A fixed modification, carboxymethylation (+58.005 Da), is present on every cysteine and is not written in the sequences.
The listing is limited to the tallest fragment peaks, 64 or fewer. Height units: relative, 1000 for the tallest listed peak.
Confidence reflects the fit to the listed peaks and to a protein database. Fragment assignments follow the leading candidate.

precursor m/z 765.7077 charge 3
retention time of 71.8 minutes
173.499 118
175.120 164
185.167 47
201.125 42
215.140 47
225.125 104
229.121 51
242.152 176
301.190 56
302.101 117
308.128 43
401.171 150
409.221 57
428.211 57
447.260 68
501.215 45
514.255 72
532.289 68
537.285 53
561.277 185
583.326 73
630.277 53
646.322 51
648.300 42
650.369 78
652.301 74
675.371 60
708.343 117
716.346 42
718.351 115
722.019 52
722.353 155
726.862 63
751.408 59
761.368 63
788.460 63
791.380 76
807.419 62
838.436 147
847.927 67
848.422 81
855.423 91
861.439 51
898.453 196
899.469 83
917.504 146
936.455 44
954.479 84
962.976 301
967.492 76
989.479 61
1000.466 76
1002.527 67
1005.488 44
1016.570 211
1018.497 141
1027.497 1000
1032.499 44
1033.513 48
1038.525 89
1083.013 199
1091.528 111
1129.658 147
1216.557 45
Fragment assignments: y1 (175.120), y3 (409.221), y4 (537.285), y5 (650.369), y6 (751.408), y8 (967.492), y9 (1038.525), y12++ (726.862), y13++ (791.380), y14++ (847.927), y15++ (898.453), y16++ (962.976), y17++ (1027.497), y18++ (1091.528), b2 (242.152), y12-NH3++ (718.351), y17-H2O++ (1018.497), y18-NH3++ (1083.013), b2-NH3 (225.125), int(TL) (215.140), y14++ isotope (848.422)
Suggested sequence: LQEETLQ[Deamidated]REEAESTLQSFR
Estimated confidence: confident
Close rivals: none in contention
Calculated mass: 2294.1026 Da | Mass error: -0.6 ppm | Bond coverage: 14 of 18 | Stretches of unproven order: R8-E10, E12-S13, S17-F18

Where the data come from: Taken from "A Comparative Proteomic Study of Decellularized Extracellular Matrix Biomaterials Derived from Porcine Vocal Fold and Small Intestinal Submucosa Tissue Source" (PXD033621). Species: Sus scrofa. Sample details: material: small intestinal submucosa; treatment: decellularized (commercial). Proteins were subjected to digestion with trypsin. Source instrument: Orbitrap Fusion.